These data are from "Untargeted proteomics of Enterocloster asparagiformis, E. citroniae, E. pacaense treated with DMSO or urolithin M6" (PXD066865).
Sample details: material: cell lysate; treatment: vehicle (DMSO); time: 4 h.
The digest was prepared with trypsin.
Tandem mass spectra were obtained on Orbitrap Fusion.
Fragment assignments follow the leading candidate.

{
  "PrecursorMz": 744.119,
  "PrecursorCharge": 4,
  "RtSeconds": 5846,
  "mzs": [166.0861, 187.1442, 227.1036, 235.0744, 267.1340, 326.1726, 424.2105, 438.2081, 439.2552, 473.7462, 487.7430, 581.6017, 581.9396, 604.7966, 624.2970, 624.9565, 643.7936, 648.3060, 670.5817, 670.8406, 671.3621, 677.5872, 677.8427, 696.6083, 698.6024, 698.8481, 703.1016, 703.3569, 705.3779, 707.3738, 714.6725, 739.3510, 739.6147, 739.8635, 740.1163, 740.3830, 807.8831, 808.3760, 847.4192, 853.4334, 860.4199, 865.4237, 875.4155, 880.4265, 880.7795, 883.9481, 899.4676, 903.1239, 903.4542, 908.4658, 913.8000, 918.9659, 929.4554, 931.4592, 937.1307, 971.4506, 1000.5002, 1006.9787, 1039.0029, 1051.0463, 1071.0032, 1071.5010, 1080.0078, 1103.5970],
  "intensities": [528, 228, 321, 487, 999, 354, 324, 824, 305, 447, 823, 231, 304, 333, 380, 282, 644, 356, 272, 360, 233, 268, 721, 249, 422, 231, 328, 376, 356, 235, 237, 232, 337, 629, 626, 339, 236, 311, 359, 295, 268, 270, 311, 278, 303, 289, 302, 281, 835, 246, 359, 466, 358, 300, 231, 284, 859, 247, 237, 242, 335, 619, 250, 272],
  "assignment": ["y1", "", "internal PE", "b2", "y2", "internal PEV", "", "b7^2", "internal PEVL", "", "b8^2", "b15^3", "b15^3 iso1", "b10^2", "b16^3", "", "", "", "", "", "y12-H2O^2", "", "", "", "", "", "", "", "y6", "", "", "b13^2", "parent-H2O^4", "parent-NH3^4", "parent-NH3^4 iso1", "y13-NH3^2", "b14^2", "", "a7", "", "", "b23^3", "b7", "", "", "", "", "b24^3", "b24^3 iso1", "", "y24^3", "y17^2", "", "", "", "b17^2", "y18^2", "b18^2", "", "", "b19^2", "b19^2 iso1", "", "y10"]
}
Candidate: SM[Oxidation]FDKLHVYAGPDHQQAAQKPEVLTF (confident)
PTMs: oxidation on M2; Matched intensity: 59%; Cleavages seen: 16 of 25; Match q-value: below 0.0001; Source protein: 50S ribosomal protein L13 (rplM, C0CVE2); Location: 70-95; Measured neutral mass: 2972.447 Da